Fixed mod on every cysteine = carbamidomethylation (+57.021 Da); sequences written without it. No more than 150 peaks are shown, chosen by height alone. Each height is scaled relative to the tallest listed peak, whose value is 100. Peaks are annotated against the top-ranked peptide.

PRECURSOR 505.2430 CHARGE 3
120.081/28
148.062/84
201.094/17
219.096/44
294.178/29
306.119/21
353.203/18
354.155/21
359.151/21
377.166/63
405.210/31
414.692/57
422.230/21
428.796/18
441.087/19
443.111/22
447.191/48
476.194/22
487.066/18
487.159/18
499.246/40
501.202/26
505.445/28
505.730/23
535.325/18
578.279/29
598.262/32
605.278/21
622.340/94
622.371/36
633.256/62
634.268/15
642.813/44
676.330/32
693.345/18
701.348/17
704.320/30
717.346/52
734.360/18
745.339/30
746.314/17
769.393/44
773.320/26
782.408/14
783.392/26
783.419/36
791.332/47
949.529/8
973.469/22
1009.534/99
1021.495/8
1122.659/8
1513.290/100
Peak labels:
294.18,y2 +FK
535.33,y4 +LQ
769.39,y6 +M(ox)S
501.20,b4
598.26,b5 +P
745.34,b6 +F
405.21,y3-NH3
354.16,b3-H2O
499.25,precursor-H2O^3+
120.08,immonium F
Match: FSHEPFM(ox)SLQFK
Est. probability: 0.70
Other contenders: FSHEPFM(ox)SIQFK, 0.20
Mass alone cannot separate the I and L versions.
Observed mass: 1512.707 Da

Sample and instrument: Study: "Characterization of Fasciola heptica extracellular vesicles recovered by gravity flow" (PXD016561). Taxonomy: Fasciola hepatica. Experimental condition: material: extracellular vesicles from excretory-secretory products; time: adult stage, 5 h culture; extract: gravity flow dialysis isolation. Cleavage enzyme: trypsin.